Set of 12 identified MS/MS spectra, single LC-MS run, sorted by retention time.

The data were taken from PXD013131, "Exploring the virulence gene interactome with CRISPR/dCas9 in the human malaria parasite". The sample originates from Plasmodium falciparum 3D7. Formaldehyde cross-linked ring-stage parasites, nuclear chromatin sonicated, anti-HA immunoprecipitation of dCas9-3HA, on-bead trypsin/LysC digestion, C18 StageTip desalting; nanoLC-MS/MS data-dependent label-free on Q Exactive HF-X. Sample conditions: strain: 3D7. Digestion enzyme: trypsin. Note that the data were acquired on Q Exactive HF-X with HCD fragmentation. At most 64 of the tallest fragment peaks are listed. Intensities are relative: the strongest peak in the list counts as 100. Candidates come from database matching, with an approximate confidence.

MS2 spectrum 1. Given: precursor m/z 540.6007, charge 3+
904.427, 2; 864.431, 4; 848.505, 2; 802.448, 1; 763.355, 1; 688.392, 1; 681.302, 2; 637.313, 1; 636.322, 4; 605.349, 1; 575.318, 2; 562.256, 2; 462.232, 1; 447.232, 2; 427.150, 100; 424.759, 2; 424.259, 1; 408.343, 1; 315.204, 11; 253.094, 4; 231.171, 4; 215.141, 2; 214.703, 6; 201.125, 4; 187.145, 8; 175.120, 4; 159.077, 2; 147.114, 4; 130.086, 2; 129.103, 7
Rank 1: HDISNNHNIINNSK
Conf.: high
Modifications: none | Elemental formula: C66H106N24O24 | Precursor mass error: -0.6 ppm | Matched intensity: 13%
Annotated peaks:
| m/z | ion |
|---|---|
| 129.103 | y(1)-H2O+ |
| 130.086 | y(1)-NH3+ |
| 147.114 | y(1)+ |
| 253.094 | b(2)+ |
| 462.232 | y(4)+ |
| 575.318 | y(5)+ |
| 681.302 | b(6)+ |
| 688.392 | y(6)+ |
| 802.448 | y(7)+ |

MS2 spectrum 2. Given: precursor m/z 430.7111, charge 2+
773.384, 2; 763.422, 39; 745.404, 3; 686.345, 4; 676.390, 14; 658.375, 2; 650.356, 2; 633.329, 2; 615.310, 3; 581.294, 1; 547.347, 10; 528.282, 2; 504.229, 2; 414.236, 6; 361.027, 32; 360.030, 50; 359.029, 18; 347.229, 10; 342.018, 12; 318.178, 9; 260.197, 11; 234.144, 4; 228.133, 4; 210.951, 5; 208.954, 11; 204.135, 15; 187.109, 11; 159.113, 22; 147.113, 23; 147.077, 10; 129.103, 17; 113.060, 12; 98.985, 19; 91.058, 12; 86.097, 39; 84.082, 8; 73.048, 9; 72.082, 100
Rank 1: SSASFFSK
Conf.: high
Modifications: none | Elemental formula: C39H57N9O13 | Precursor mass error: +0.1 ppm | Matched intensity: 13%
Annotated peaks:
| m/z | ion |
|---|---|
| 84.082 | imm K-NH3 |
| 129.103 | y(1)-H2O+ |
| 147.077 | a(2)+ |
| 147.113 | y(1)+ |
| 234.144 | y(2)+ |
| 528.282 | y(4)+ |
| 615.310 | y(5)+ |
| 686.345 | y(6)+ |
| 773.384 | y(7)+ |

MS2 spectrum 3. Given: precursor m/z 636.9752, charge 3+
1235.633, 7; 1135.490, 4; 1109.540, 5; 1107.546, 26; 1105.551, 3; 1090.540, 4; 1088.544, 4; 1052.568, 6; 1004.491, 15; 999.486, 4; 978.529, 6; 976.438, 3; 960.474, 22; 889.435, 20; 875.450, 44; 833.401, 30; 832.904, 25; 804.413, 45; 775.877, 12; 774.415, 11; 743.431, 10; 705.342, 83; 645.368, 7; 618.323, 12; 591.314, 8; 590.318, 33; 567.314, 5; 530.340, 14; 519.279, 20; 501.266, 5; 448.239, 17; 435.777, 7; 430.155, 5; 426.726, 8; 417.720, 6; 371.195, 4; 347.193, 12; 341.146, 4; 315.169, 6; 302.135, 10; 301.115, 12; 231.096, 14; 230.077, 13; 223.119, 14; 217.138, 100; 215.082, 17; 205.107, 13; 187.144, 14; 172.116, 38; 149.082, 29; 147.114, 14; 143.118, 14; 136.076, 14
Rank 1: MINDAEKFADEDKNLR
Conf.: very high
Modifications: none | Elemental formula: C80H129N23O29S | Precursor mass error: -0.5 ppm | Matched intensity: 35%
Annotated peaks:
| m/z | ion |
|---|---|
| 217.138 | a(2)+ |
| 301.115 | internal NDA |
| 430.155 | internal NDAE |
| 530.340 | y(4)+ |
| 618.323 | y(10)++ |
| 645.368 | y(5)+ |
| 774.415 | y(6)+ |
| 775.877 | y(13)++ |
| 832.904 | y(14)++ |
| 833.401 | y(14)++ isotope |
| 889.435 | y(7)+ |
| 960.474 | y(8)+ |
| 1107.546 | y(9)+ |
| 1235.633 | y(10)+ |

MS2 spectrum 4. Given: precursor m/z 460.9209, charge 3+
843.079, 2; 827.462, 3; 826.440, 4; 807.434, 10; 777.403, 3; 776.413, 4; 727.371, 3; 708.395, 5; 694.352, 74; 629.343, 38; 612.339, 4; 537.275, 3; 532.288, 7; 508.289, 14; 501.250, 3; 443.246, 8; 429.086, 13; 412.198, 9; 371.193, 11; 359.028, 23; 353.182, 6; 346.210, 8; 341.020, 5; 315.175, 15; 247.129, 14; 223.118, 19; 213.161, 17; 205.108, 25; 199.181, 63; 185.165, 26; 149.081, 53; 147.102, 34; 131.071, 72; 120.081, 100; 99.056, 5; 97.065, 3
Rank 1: VLDNLVDHTINK
Conf.: high
Modifications: none | Elemental formula: C60H101N17O20 | Precursor mass error: -0.0 ppm | Matched intensity: 8%
Annotated peaks:
| m/z | ion |
|---|---|
| 185.165 | a(2)+ |
| 213.161 | b(2)+ |
| 612.339 | y(5)+ |
| 727.371 | y(6)+ |
| 826.440 | y(7)+ |

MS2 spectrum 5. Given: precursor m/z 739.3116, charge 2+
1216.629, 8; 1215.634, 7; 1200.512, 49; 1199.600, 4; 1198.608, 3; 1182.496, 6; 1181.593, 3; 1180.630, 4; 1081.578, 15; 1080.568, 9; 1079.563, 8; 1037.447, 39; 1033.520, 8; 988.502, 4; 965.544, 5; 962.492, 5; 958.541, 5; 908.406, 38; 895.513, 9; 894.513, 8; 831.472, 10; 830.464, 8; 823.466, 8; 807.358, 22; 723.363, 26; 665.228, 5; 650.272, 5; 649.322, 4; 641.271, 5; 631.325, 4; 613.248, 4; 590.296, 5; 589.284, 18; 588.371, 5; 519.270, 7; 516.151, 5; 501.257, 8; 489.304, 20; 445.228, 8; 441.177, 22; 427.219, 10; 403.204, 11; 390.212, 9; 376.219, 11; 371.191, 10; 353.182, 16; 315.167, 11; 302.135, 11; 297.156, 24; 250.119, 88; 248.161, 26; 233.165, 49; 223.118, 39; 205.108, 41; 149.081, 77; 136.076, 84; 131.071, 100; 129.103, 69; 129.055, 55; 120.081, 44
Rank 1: NYYETSMWNNR
Conf.: very high
Modifications: none | Elemental formula: C64H88N18O21S | Precursor mass error: -0.4 ppm | Matched intensity: 31%
Annotated peaks:
| m/z | ion |
|---|---|
| 136.076 | imm Y |
| 250.119 | a(2)+ |
| 403.204 | y(3)+ |
| 441.177 | b(3)+ |
| 589.284 | y(4)+ |
| 807.358 | y(6)+ |
| 908.406 | y(7)+ |
| 1037.447 | y(8)+ |
| 1182.496 | y(9)-H2O+ |
| 1200.512 | y(9)+ |

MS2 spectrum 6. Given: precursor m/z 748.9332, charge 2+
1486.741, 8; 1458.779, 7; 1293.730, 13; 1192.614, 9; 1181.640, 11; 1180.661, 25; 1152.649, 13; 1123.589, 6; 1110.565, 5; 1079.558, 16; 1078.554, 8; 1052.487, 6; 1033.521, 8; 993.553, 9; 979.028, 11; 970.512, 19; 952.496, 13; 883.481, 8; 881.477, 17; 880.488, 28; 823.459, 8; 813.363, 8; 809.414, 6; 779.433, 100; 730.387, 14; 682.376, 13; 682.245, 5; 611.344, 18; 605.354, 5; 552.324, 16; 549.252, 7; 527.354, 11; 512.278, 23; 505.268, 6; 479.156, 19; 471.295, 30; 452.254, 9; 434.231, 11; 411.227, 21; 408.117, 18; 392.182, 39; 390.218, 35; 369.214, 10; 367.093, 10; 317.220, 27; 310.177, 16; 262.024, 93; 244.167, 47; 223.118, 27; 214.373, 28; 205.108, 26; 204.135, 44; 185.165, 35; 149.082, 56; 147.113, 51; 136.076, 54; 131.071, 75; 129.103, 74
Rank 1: RAPLNPFSSPILGK
Conf.: high
Modifications: none | Elemental formula: C69H113N19O18 | Precursor mass error: +0.5 ppm | Matched intensity: 34%
Annotated peaks:
| m/z | ion |
|---|---|
| 129.103 | y(1)-H2O+ |
| 147.113 | y(1)+ |
| 204.135 | y(2)+ |
| 317.220 | y(3)+ |
| 390.218 | b(7)-NH3++ |
| 527.354 | y(5)+ |
| 552.324 | b(5)+ |
| 779.433 | b(7)-NH3+ |
| 883.481 | b(8)+ |
| 952.496 | b(9)-H2O+ |
| 970.512 | b(9)+ |
| 1152.649 | a(11)+ |
| 1180.661 | b(11)+ |
| 1293.730 | b(12)+ |

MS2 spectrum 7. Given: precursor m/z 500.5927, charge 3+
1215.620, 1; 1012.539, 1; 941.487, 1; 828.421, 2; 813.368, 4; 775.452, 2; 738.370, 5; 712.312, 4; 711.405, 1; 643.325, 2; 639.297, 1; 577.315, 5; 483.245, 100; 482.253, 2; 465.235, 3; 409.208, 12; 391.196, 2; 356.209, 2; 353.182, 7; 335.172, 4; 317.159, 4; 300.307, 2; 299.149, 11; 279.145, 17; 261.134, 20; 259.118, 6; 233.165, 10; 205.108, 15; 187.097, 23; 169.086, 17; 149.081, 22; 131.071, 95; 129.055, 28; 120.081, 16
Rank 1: ITASDALNHPWFK
Conf.: high
Modifications: none | Elemental formula: C70H102N18O19 | Precursor mass error: -0.4 ppm | Matched intensity: 6%
Annotated peaks:
| m/z | ion |
|---|---|
| 120.081 | imm F |
| 577.315 | y(4)+ |
| 643.325 | y(11)++ |
| 828.421 | y(6)+ |
| 941.487 | y(7)+ |
| 1012.539 | y(8)+ |

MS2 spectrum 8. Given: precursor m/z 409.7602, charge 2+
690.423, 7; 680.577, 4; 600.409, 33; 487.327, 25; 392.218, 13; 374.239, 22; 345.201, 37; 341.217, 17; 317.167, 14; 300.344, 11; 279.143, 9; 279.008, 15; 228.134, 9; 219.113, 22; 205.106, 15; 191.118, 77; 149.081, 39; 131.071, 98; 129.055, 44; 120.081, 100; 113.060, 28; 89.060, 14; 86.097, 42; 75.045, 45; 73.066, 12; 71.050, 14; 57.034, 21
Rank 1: AFLINLK
Conf.: high
Modifications: none | Elemental formula: C40H67N9O9 | Precursor mass error: -0.4 ppm | Matched intensity: 44%
Annotated peaks:
| m/z | ion |
|---|---|
| 86.097 | imm L/I |
| 120.081 | imm F |
| 191.118 | a(2)+ |
| 219.113 | b(2)+ |
| 228.134 | internal IN |
| 341.217 | internal LIN |
| 374.239 | y(3)+ |
| 487.327 | y(4)+ |
| 600.409 | y(5)+ |

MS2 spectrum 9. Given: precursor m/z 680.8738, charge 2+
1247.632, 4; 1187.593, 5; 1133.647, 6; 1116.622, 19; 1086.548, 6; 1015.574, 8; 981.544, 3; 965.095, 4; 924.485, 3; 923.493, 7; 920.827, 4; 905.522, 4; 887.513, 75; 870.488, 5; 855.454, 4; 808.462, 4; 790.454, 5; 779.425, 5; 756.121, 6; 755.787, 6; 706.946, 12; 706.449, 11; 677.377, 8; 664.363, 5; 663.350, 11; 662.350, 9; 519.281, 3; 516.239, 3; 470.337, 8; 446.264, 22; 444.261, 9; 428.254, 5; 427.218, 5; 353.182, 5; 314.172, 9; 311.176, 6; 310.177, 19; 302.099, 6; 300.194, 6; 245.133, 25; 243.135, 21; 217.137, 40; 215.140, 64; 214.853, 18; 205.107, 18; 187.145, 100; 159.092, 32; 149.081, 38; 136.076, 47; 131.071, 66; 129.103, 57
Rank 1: IMTQPINQIFR
Conf.: very high
Modifications: none | Elemental formula: C61H101N17O16S | Precursor mass error: -0.2 ppm | Matched intensity: 22%
Annotated peaks:
| m/z | ion |
|---|---|
| 217.137 | a(2)+ |
| 245.133 | b(2)+ |
| 444.261 | y(7)++ |
| 677.377 | y(5)+ |
| 790.454 | y(6)+ |
| 870.488 | y(7)-NH3+ |
| 887.513 | y(7)+ |
| 1015.574 | y(8)+ |
| 1116.622 | y(9)+ |

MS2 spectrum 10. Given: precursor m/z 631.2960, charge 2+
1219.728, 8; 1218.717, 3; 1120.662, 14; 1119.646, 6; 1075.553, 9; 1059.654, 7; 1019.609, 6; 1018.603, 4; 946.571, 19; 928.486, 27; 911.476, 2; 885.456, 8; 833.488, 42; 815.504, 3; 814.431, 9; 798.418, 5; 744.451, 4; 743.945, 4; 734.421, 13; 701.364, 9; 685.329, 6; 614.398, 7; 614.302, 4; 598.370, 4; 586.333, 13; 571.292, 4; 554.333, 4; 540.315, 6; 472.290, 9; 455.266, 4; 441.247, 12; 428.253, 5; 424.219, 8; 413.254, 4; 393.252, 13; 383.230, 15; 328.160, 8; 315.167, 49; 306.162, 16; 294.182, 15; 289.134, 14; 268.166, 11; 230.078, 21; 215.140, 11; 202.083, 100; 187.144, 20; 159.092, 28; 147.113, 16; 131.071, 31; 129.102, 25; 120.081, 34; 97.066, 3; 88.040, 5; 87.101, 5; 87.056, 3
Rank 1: DNFSLNFYNK
Conf.: very high
Modifications: none | Elemental formula: C58H80N14O18 | Precursor mass error: -0.0 ppm | Matched intensity: 32%
Annotated peaks:
| m/z | ion |
|---|---|
| 87.056 | imm N |
| 88.040 | a(1)+ |
| 120.081 | imm F |
| 129.102 | y(1)-H2O+ |
| 147.113 | y(1)+ |
| 202.083 | a(2)+ |
| 230.078 | b(2)+ |
| 424.219 | y(3)+ |
| 571.292 | y(4)+ |
| 685.329 | y(5)+ |
| 798.418 | y(6)+ |
| 885.456 | y(7)+ |
Probable second peptide in the scan: SNLIVNNIVFK (2+, m/z 630.87): y(2)+ 294.182, b(3)+ 315.167, y(3)+ 393.252, b(4)+ 428.253, y(6)+ 734.421, y(7)+ 833.488, y(8)+ 946.571, y(9)+ 1059.654

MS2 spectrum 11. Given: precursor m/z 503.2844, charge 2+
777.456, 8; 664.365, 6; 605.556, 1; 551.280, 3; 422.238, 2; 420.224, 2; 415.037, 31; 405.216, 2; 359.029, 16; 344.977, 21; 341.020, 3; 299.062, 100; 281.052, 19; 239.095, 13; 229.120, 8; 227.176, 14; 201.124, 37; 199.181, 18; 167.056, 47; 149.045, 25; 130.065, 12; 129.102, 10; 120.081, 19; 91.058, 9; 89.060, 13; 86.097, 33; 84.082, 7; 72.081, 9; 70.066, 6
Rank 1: DILLEQFK
Conf.: very high
Modifications: none | Elemental formula: C47H76N10O14 | Precursor mass error: -0.0 ppm | Matched intensity: 27%
Annotated peaks:
| m/z | ion |
|---|---|
| 84.082 | imm K-NH3 |
| 86.097 | imm L/I |
| 120.081 | imm F |
| 129.102 | y(1)-H2O+ |
| 201.124 | a(2)+ |
| 229.120 | b(2)+ |
| 405.216 | y(3)-NH3+ |
| 422.238 | y(3)+ |
| 551.280 | y(4)+ |
| 664.365 | y(5)+ |
| 777.456 | y(6)+ |

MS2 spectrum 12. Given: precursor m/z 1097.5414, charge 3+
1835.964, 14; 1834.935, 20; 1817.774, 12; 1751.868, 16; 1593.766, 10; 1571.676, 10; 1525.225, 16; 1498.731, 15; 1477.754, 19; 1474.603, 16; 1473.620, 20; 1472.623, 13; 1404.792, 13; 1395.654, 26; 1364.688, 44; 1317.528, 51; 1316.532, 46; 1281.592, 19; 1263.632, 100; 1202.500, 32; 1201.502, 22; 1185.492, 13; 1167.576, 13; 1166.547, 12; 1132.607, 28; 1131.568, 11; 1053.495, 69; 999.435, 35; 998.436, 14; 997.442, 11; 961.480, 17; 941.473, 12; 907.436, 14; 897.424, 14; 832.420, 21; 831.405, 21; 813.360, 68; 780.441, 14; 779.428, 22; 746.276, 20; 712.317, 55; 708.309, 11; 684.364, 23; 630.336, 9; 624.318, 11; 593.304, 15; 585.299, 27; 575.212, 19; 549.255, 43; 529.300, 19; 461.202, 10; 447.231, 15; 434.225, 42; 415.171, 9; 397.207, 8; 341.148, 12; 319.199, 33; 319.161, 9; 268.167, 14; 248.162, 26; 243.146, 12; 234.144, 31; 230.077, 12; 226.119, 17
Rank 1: NKENVVQEVQEDKGTDITPLPTFDIMDSK
Conf.: high
Modifications: none | Elemental formula: C141H228N36O52S | Precursor mass error: -0.0 ppm | Matched intensity: 29%
Annotated peaks:
| m/z | ion |
|---|---|
| 226.119 | b(2)-NH3+ |
| 234.144 | y(2)+ |
| 243.146 | b(2)+ |
| 461.202 | internal PTFD |
| 585.299 | b(5)+ |
| 593.304 | y(5)+ |
| 684.364 | b(6)+ |
| 907.436 | b(16)++ |
| 941.473 | b(8)+ |
| 1053.495 | y(9)+ |
| 1263.632 | y(11)+ |
| 1364.688 | y(12)+ |
| 1395.654 | b(12)-NH3+ |
| 1477.754 | y(13)+ |